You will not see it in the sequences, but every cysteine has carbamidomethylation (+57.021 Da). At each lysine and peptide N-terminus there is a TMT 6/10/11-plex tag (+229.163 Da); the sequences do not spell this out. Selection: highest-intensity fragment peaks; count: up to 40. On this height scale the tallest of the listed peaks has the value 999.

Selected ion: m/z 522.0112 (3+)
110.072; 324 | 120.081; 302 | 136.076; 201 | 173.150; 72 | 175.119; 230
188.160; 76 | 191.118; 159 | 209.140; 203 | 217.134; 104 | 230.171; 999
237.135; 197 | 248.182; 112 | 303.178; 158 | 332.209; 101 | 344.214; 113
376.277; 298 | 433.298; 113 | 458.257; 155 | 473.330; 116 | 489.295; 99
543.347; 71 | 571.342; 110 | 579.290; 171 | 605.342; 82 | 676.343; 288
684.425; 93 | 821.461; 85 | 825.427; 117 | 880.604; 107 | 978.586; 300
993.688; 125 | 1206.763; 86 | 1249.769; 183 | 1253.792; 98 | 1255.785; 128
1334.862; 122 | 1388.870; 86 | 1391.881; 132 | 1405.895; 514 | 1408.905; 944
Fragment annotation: 376.277 y1 +K, 880.604 y3 +FK, 993.688 y4 +L, 344.214 b1 +N, 458.257 b2 +N, 571.342 b3 +I, 684.425 b4 +L, 543.347 a3, 120.081 immonium F, 230.171 whole tag
Putative peptide: NNILFKK
Certainty: confident
Modified residues: only the fixed ones | Calculated mass: 1563.0117 Da | Protein: PHD finger protein 3 (PHF3, Q92576) | Position in protein: 993-999 | Measured neutral mass: 1563.012 Da | Order not shown by the fragments: F5-K6

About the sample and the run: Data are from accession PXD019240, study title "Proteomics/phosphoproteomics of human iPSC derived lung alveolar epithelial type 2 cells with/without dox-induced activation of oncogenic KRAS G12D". Sample organism: Homo sapiens. The proteins had been digested by trypsin. These spectra were measured on Q Exactive HF-X. These are deconvoluted peaks, so an ion of higher charge, the precursor included, can appear at its 1+ m/z.